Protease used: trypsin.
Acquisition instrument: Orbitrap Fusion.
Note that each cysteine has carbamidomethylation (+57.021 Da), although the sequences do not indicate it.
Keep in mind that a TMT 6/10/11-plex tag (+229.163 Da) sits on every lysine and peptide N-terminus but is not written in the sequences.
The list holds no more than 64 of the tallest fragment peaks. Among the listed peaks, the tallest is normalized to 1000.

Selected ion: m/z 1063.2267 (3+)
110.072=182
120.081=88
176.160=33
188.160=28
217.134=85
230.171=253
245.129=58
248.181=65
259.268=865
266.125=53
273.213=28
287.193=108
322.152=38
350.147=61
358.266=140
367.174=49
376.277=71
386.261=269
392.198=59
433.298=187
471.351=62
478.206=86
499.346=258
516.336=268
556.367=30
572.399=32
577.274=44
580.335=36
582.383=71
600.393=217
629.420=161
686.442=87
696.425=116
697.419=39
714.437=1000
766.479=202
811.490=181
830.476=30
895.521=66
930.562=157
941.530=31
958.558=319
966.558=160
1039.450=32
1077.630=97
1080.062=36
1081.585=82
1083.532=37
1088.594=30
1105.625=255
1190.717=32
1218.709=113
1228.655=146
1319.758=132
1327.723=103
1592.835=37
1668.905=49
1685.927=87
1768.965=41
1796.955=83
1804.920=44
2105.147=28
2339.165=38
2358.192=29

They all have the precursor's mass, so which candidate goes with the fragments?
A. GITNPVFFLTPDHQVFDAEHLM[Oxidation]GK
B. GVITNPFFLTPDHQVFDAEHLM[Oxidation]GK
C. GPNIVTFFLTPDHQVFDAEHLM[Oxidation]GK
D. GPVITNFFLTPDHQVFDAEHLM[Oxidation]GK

Option B: GVITNPFFLTPDHQVFDAEHLM[Oxidation]GK. Series b and y, matched ions: 13 for A, 17 for B, 13 for C and 13 for D.

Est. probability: 99%
Fragment assignments: 714.437 is b5, 958.558 is b7, 386.261 is b2, 516.336 is y3-CH4SO, 499.346 is b3, 1105.625 is b8, 230.171 is whole tag, 600.393 is b4, 766.479 is y5-CH4SO, 433.298 is y2, 110.072 is immonium H, 811.490 is b6, 629.420 is y4-CH4SO, 966.558 is y7-CH4SO, 930.562 is a7, 1228.655 is y9-CH4SO, 358.266 is a2, 1319.758 is b10, 696.425 is b5-H2O, 1218.709 is b9, 287.193 is b1, 1327.723 is y10-CH4SO, 1077.630 is a8, 120.081 is immonium F, 686.442 is a5, 478.206 is internal PDHQ, 217.134 is internal PF-CO, 1796.955 is b14, 1081.585 is y8-CH4SO, 376.277 is y1, 582.383 is b4-H2O, 895.521 is y6-CH4SO, 471.351 is a3, 350.147 is internal PDH, 392.198 is internal PFF, 245.129 is internal PF, 266.125 is internal HQ, 1668.905 is b13, 577.274 is internal PDHQV, 1804.920 is y14-CH4SO, 1768.965 is a14, 1592.835 is y12-CH4SO, 580.335 is y3, 1190.717 is a9, 572.399 is a4, 941.530 is b7-NH3, 830.476 is y5, 1088.594 is b8-NH3, 2358.192 is b19